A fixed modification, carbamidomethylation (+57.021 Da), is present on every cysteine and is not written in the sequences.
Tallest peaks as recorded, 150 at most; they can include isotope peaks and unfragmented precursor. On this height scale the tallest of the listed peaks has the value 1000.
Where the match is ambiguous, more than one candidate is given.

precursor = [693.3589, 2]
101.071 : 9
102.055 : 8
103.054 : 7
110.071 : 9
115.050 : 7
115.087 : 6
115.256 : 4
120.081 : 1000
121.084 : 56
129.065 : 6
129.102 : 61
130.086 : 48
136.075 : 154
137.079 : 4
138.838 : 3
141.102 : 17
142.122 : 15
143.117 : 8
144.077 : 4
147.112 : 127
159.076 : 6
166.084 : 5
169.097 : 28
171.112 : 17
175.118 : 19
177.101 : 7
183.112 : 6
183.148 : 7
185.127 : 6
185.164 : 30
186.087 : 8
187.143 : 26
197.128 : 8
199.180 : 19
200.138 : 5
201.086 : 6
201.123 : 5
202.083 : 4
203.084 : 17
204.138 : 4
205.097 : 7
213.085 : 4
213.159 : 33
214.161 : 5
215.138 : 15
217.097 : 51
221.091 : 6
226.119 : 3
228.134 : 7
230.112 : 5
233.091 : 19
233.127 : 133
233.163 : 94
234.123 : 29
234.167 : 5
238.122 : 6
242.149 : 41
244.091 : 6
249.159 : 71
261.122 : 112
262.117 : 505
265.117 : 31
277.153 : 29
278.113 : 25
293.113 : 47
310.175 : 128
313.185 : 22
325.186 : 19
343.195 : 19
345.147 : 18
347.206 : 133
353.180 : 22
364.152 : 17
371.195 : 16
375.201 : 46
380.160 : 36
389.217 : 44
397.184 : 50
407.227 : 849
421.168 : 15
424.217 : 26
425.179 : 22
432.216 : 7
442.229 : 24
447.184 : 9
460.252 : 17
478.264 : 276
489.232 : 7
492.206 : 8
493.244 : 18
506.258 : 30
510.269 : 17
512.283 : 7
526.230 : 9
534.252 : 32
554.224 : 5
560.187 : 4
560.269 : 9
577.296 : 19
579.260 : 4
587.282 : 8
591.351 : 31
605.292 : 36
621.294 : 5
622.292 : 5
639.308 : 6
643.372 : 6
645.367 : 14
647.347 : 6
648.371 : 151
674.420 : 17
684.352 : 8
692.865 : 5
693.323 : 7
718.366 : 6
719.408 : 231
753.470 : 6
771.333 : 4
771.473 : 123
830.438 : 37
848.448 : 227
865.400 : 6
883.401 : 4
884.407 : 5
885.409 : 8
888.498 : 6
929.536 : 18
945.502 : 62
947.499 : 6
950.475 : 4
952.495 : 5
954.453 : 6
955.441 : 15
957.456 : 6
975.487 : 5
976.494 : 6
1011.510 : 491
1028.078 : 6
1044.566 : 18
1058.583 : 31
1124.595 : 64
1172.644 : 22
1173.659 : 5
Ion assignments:
- 147.11: y1 +K
- 310.18: y2 +Y
- 407.23: y3 +P
- 478.26: y4 +A
- 591.35: y5 +L
- 648.37: y6 +G
- 719.41: y7 +A
- 848.45: y8 +E
- 1011.51: y9 +Y
- 506.26: y9++
- 1124.60: y10 +I
- 115.05: b2 +GG
- 262.12: b3 +F
- 375.20: b4 +I
- 129.10: y1-H2O
- 130.09: y1-NH3
- 389.22: y3-H2O
- 460.25: y4-H2O
- 830.44: y8-H2O
- 234.12: a3
- 347.21: a4
- 684.35: prec-H2O++
- 101.07: AG-CO internal
- 129.07: AG internal
- 141.10: AP-CO internal
- 143.12: GL-CO internal
- 169.10: AP internal
- 171.11: GL internal
- 177.10: GF-CO internal
- 185.13: LA internal
- 201.09: EA internal
- 205.10: GF internal
- 233.13: PY-CO internal
- 242.15: AGL internal
- 249.16: IY-CO internal
- 261.12: PY internal
- 265.12: YE-CO internal
- 277.15: IY internal
- 293.11: YE internal
- 313.19: AGLA internal
- 364.15: YEA internal
- 421.17: YEAG internal
- 102.06: E immonium
- 120.08: F immonium
- 136.08: Y immonium
- 121.08: F immonium M+1
- 137.08: Y immonium M+1
Putative IDs:
- GGFIYEAGLAPYK (confidence 99%)
Modifications: none; Theoretical neutral mass: 1384.7027 Da; Precursor mass error: +0.4 ppm; Bond coverage: 11 of 12; Source protein: Lactotransferrin (LTF, P02788)

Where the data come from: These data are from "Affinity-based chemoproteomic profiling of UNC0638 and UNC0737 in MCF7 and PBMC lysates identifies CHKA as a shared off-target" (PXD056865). Sampled organism(s): Homo sapiens. Conditions of this sample: strain: peripheral blood mononuclear cells; material: whole cell lysate; extract: affinity pull-down on immobilised UNC0965 (biotinylated UNC0638). The digest was prepared with trypsin. Source instrument: Q Exactive. Fragment m/z values are singly charged equivalents where a charge could be assigned, and as recorded otherwise.